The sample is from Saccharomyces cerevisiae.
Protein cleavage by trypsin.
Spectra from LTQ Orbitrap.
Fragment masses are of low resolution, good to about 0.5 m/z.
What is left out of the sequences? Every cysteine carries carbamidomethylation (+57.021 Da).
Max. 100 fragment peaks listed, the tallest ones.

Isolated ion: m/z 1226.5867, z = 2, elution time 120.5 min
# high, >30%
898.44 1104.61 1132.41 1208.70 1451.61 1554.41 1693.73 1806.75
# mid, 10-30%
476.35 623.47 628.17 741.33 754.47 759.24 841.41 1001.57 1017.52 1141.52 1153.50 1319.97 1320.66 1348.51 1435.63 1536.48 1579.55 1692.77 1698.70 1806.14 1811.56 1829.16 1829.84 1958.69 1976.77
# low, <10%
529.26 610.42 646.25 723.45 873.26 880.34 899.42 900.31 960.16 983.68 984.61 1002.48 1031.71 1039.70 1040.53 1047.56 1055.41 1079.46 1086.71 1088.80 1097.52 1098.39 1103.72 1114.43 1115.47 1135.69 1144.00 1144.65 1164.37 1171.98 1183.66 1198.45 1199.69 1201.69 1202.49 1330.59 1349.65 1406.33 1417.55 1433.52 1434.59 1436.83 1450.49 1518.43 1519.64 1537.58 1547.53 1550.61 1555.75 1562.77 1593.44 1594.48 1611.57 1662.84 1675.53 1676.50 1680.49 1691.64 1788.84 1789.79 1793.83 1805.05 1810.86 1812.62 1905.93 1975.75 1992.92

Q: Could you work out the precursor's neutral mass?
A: Applying (m/z − 1.00728) × 2 yields 2451.159 Da.

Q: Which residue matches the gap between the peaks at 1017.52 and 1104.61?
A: Taking the difference yields 87.09, in agreement with serine (S), residue mass 87.03.

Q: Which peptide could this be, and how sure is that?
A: AVSDSSVINQMTDSLGSMFTDIK[Label:13C(6)]
Confidence in the match: 99%

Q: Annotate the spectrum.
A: 1017.52 is y9; 1104.61 is y10; 610.42 is y11++; 1320.66 is y12; 1451.61 is y13; 1579.55 is y14; 1693.73 is y15; 1806.75 is y16; 1905.93 is y17; 1992.92 is y18; 1040.53 is y19++; 1141.52 is y21++; 646.25 is b7; 759.24 is b8; 873.26 is b9; 1001.57 is b10; 1132.41 is b11; 1348.51 is b13; 1435.63 is b14; 1692.77 is b17; 1433.52 is y13-H2O; 1562.77 is y14-NH3; 1788.84 is y16-H2O; 529.26 is b6-H2O; 628.17 is b7-H2O; 741.33 is b8-H2O; 1114.43 is b11-H2O; 1330.59 is b13-H2O; 1417.55 is b14-H2O; 1002.48 is b10 isotope; 1349.65 is b13 isotope; 1436.83 is b14 isotope

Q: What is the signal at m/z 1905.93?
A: At m/z 1905.93: y17, corresponding to the last 17 residues (VINQMTDSLGSMFTDIK), charge 1+.

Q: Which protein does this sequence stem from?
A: Protein transport protein SFT1 (SFT1, P43682), residues 38 to 60.